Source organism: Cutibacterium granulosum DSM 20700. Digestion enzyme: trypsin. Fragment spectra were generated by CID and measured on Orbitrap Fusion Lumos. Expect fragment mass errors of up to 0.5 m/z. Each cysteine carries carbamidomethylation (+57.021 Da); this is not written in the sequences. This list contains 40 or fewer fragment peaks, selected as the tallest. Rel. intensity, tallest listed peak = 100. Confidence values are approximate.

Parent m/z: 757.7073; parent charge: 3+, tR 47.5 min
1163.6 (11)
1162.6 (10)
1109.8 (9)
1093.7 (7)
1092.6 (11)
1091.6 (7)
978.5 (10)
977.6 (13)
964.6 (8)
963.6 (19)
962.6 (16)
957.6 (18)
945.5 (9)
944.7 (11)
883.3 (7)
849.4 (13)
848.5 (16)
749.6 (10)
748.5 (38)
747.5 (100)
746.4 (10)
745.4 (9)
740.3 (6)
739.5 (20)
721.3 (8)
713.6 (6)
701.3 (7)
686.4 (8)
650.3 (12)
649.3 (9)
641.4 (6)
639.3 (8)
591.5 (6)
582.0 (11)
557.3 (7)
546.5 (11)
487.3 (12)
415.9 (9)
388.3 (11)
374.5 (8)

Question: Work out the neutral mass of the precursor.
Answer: Take the m/z, subtract 1.00728, multiply what remains by 3, and you get 2270.100 Da.

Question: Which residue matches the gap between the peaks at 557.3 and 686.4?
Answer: Taking the difference yields 129.1, in agreement with glutamate (E), residue mass 129.0.

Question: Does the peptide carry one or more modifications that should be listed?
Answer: No, none to report.

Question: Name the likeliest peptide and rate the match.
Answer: AEKIDEYQNAFNTPYVAAAR
ID confidence: 99%

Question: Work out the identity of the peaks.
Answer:
| m/z | ion |
|---|---|
| 374.5 | y7++ |
| 388.3 | y4 |
| 487.3 | y5 |
| 546.5 | b9++ or y10-H2O++ |
| 557.3 | b5 |
| 582.0 | b10++ or y11-H2O++ |
| 650.3 | y6 |
| 686.4 | b6 |
| 747.5 | y7 |
| 748.5 | y7 isotope |
| 848.5 | y8 |
| 962.6 | y9 |
| 977.6 | b8 |
| 978.5 | b8 isotope |
| 1162.6 | b10 |
| 1163.6 | y11-NH3 |

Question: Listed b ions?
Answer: b5, b6, b8 and b10.

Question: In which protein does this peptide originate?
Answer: Methylmalonyl-CoA carboxyltransferase (H641_04588, U1EZ43), residues 465 to 484.

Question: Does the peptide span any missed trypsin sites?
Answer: n = 1; after K3.